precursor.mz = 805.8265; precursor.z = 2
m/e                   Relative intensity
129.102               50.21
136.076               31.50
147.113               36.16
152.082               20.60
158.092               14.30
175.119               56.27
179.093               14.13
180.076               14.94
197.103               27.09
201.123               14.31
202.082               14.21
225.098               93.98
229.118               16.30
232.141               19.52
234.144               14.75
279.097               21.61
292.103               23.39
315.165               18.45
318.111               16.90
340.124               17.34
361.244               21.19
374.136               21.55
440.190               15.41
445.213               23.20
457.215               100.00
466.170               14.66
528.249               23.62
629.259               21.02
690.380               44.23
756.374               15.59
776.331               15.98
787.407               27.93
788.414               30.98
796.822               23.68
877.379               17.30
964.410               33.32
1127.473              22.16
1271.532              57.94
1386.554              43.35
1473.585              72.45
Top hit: HSDGSYSTFGDQN[Ammonia-loss]GR
ID confidence: 60%
Alternative assignments: HSDGSYSTFGDQ[Ammonia-loss]NGR (15%); other (25%)
Interpreted peaks, taking the likeliest candidate: {"Imm-Y": 136.076, "y1-NH3": 158.092, "y1": 175.119, "a2": 197.103, "b2": 225.098, "y2": 232.141, "b3": 340.124, "y4-NH3": 440.190, "y4": 457.215, "b5-H2O": 466.170, "y6": 629.259, "y7": 776.331, "parent-H2O(2+)": 796.822, "y8": 877.379, "y9": 964.410, "y10": 1127.473, "y12": 1271.532, "y13": 1386.554, "y14": 1473.585}

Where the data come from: The peptides come from proteins digested with trypsin. Spectrometer: Q Exactive.